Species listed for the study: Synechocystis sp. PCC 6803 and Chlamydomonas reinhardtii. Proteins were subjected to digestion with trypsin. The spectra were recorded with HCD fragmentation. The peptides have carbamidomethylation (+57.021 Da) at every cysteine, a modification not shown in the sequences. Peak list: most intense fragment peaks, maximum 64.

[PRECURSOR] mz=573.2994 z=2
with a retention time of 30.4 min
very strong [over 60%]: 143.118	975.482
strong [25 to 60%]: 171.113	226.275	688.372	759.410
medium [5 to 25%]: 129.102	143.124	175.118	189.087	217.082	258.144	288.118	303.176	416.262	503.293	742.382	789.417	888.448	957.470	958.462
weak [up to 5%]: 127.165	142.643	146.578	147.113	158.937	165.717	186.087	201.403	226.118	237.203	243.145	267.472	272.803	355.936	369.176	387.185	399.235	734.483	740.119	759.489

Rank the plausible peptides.
#1 AVSEANASLQR - almost certain, 99%

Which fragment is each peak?
- a2, 143.118
- b2, 171.113
- y1, 175.118
- int. AN, 186.087
- int. SE-CO, 189.087
- int. SE, 217.082
- b3, 258.144
- int. SEA, 288.118
- y2, 303.176
- b4-H2O, 369.176
- b4, 387.185
- y3-NH3, 399.235
- y3, 416.262
- y4, 503.293
- y6, 688.372
- y7-NH3, 742.382
- y7, 759.410
- y8, 888.448
- y9-H2O, 957.470
- y9-NH3, 958.462
- y9, 975.482

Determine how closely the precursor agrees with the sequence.
Against the calculated m/z of 573.2991, the error is +0.5 ppm.

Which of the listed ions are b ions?
b2, b3 and b4.